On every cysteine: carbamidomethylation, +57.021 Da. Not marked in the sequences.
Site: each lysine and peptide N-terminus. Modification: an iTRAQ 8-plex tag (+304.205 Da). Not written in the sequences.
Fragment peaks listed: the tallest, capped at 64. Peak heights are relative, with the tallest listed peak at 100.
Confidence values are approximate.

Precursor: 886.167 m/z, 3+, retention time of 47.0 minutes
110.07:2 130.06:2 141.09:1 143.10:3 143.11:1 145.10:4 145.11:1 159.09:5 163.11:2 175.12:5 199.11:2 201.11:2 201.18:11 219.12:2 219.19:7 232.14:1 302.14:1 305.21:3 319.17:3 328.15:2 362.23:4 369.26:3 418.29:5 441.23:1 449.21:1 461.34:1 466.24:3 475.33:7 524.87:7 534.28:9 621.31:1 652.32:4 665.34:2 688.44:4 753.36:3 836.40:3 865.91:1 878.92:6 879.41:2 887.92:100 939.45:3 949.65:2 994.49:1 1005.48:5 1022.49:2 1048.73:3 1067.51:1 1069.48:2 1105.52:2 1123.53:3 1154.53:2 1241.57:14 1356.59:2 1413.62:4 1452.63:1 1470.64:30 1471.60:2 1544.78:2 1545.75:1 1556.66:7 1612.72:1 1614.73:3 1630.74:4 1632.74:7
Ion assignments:
175.12  y1 +R
1069.48  y8
369.26  b1^2+ +K
949.65  b3 +VL
475.33  b3^2+
1048.73  b4 +V
524.87  b4^2+
688.44  b7^2+ +PTE
665.34  y5-CH4SO
1005.48  y8-CH4SO
305.21  intact tag
What it could be:
1. KVLVPTEIVPQDM(+15.99)YFPR - fairly confident, 90%
Elemental formula: C109[13C]14H198N28[15N]2O32S
Calculated mass: 2655.4920 Da
Matched intensity: 13%
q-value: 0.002

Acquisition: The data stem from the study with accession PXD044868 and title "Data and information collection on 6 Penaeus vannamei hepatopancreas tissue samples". Organism: Penaeus vannamei. The protease here was trypsin. Which instrument? Q Exactive HF.